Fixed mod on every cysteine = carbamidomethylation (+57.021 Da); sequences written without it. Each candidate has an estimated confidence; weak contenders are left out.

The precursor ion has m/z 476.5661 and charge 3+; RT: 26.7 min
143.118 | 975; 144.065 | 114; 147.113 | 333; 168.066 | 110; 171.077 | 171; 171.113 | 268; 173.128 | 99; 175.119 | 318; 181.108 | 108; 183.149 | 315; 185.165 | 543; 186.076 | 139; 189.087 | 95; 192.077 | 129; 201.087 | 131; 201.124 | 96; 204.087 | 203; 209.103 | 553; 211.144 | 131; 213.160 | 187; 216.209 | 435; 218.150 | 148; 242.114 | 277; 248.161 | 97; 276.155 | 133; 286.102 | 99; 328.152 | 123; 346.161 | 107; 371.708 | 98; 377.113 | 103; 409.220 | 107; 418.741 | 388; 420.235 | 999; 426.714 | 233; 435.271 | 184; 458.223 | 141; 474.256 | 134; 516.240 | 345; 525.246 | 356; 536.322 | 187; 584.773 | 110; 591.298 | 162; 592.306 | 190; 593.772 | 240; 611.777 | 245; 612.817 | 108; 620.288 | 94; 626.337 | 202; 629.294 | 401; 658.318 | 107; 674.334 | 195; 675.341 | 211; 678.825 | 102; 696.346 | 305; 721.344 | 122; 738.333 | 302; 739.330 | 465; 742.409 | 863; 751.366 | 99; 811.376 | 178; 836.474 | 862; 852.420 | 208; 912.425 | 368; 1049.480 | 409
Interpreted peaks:
* 143.118 = a2
* 1049.480 = y8
* 629.294 = y10++
* 912.425 = y7
* 525.246 = y8++
* 516.240 = y8-H2O++
* 175.119 = y1
* 696.346 = y5
* 171.113 = b2
* 593.772 = y9++
* 536.322 = y4
* 435.271 = y3
* 811.376 = y6
* 584.773 = y9-H2O++
* 346.161 = int. AHH
* 377.113 = int. TDC
* 678.825 = y11++
* 620.288 = y10-H2O++
ID: AVAHHTDCTFIR
How sure: 99%
Modifications: only the fixed ones
Molecular formula: C61H94N20O18S
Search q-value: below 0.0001
From protein: 26S proteasome regulatory subunit 8 (PSMC5, P62194)
Location: 202-213

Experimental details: The sample was taken from Bos taurus. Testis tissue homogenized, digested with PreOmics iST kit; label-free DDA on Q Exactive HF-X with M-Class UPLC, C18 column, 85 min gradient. The sample: material: testes parenchyma. The peptides result from digestion with trypsin. Note that fragmentation was by HCD.